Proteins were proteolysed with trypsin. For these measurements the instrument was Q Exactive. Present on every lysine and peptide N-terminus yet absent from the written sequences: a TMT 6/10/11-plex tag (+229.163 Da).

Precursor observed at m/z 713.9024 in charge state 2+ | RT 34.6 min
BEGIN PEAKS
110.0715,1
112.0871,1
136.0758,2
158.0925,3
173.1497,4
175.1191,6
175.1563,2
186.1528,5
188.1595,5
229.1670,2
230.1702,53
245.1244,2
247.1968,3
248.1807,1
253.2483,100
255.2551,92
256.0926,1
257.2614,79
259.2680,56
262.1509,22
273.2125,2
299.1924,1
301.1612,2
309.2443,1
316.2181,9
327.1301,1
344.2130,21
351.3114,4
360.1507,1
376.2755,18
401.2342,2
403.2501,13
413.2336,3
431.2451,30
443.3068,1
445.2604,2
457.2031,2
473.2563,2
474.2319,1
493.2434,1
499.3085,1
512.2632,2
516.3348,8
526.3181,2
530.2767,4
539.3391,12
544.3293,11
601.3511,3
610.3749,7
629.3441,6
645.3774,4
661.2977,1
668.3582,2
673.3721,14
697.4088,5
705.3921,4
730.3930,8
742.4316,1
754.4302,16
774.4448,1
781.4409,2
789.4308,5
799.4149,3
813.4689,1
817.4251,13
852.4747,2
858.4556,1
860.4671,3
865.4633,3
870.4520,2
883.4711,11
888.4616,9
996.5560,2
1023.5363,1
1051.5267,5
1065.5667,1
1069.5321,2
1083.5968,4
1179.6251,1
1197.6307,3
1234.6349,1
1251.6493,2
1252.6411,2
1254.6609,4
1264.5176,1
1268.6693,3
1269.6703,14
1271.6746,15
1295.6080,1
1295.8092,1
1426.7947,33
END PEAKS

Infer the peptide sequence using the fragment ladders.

The neutral mass calculated from the precursor m/z 713.9024 and charge 2+ is 1425.790 Da.

Reading from the C-terminal end, the y series starts at water plus a proton (19.018):
y1 376.2755: +357.2577 = K(+229.16)
y2 539.3391: +163.0636 = Y
y3 610.3749: +71.0358 = A
y4 697.4088: +87.0339 = S
y5 754.4302: +57.0214 = G
y6 883.4711: +129.0409 = E
y7 996.5560: +113.0849 = L/I
y8 1083.5968: +87.0408 = S
Between the last y ion and the whole peptide (MH+): 343.20 = N with the terminal +229.16

b ladder as read from the N-terminus, with a proton (1.007) as the base:
b1 344.2130: +343.2057 = N with the terminal +229.16
b2 431.2451: +87.0321 = S
b3 544.3293: +113.0842 = L/I
b4 673.3721: +129.0428 = E
b5 730.3930: +57.0209 = G
b6 817.4251: +87.0321 = S
b7 888.4616: +71.0365 = A
b8 1051.5267: +163.0651 = Y
Interval from the last b ion to the full peptide (MH+ less H2O): 357.26 = K(+229.16)

Record: peptide NSIEGSAYK, matched; mass 1425.787 Da, calculated. Caveat: nothing in these steps tells L from I.

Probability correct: 0.99
Interpreted peaks:
376.2755: y(1)
539.3391: y(2)
610.3749: y(3)
697.4088: y(4)
754.4302: y(5)
883.4711: y(6)
996.5560: y(7)
1083.5968: y(8)
344.2130: b(1)
431.2451: b(2)
544.3293: b(3)
673.3721: b(4)
730.3930: b(5)
817.4251: b(6)
888.4616: b(7)
1051.5267: b(8)
865.4633: y(6)-H2O
413.2336: b(2)-H2O
526.3181: b(3)-H2O
799.4149: b(6)-H2O
870.4520: b(7)-H2O
316.2181: a(1)
403.2501: a(2)
516.3348: a(3)
645.3774: a(4)
789.4308: a(6)
860.4671: a(7)
1023.5363: a(8)
705.3921: p-NH3++
1426.7947: p
136.0758: imm. Y
230.1702: whole tag